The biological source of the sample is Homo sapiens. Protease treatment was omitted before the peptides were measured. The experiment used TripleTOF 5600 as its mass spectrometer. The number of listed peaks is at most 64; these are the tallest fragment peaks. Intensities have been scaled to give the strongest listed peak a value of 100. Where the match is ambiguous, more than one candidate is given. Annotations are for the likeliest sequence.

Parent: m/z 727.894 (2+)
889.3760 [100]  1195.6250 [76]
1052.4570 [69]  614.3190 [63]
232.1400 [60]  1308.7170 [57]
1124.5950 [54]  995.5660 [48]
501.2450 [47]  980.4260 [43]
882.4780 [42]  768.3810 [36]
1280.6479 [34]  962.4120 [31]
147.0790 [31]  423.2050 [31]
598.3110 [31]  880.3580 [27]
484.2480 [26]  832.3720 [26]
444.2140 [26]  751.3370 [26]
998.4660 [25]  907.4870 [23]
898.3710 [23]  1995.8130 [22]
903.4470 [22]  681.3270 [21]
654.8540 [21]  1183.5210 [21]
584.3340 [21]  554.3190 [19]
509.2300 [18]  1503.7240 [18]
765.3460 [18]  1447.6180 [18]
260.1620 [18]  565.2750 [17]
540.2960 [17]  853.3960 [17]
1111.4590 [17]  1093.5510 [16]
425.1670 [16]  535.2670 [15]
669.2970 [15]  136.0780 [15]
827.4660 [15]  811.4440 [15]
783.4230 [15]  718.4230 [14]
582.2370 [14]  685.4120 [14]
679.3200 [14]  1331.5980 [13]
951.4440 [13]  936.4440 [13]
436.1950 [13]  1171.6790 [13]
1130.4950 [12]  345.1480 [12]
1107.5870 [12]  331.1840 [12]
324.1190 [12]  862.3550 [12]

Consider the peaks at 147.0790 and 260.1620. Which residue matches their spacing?
gap=113.0830; residue=leucine or isoleucine (L/I); residue mass=113.0841

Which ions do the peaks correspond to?
mz,ion
147.0790,y1
260.1620,y2
540.2960,b5
598.3110,b11(2+)
654.8540,b12(2+)
882.4780,b8
995.5660,b9
1107.5870,b10-NH3
1124.5950,b10
1171.6790,y10
1195.6250,b11
1308.7170,b12

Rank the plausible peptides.
APDQKTQLIEALQ
Assignment confidence: very high, 99%

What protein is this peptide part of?
Polyamine-transporting ATPase 13A3 (ATP13A3, Q9H7F0), residues 860 to 872.

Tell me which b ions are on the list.
b5, b8, b9, b10, b11 and b12.

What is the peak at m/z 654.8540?
You are looking at b12(2+) at m/z 654.8540, which corresponds to the first 12 residues (APDQKTQLIEAL), charge 2+.